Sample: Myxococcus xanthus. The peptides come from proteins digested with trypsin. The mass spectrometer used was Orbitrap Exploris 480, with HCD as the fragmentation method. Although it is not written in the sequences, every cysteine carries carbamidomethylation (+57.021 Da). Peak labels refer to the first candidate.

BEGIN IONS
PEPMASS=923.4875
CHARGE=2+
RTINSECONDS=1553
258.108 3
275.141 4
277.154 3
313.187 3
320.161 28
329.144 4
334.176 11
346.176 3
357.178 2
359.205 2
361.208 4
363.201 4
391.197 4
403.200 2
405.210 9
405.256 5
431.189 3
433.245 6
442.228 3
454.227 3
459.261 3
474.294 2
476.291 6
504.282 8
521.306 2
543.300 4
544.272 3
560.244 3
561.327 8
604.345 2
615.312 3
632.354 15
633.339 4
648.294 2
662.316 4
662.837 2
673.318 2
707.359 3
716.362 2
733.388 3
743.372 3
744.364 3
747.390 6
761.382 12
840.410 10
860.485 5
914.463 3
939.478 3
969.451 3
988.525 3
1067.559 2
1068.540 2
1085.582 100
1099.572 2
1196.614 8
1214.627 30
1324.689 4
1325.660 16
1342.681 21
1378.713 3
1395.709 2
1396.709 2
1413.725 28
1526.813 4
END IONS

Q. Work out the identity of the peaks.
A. y3 +DVK at 361.208, y4 +L at 474.294, y5 +S at 561.327, y6 +A at 632.354, y7 +D at 747.390, y8 +L at 860.485, y9 +Q at 988.525, y10 +P at 1085.582, y10²⁺ at 543.300, y12 +QE at 1342.681, y13 +A at 1413.725, y13²⁺ at 707.359, y14 +L at 1526.813, b3 +VGY at 320.161, b4 +L at 433.245, b5 +A at 504.282, b7 +QE at 761.382, b10 +PQL at 1099.572, b11 +D at 1214.627, y10-H2O at 1067.559, y10-NH3 at 1068.540, y12-H2O at 1324.689, y12-NH3 at 1325.660, y12-H2O²⁺ at 662.837, y13-H2O at 1395.709, y13-NH3 at 1396.709, b6-NH3 at 615.312, b7-H2O at 743.372, b7-NH3 at 744.364, b8-H2O at 840.410, b9-NH3 at 969.451, b11-H2O at 1196.614, a5 at 476.291, a7 at 733.388, prec-H2O²⁺ at 914.463, int. QE at 258.108, int. YL at 277.154, int. LAQ at 313.187, int. AQE at 329.144, int. GYL at 334.176, int. QLD at 357.178, int. GYLA at 405.210, int. LAQE at 442.228, int. PQLD at 454.227

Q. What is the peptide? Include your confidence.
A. VGYLAQEPQLDASLDVK
ID confidence: 99%

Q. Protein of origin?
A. Energy-dependent translational throttle protein EttA (ettA, A0A7Y4IPG8), residues 71 to 87; it is shared, with other genes numbering 1.

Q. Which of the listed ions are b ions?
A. b3, b4, b5, b7, b10 and b11.

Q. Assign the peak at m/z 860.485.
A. It is y8 at m/z 860.485: the last 8 residues (LDASLDVK), charge 1+.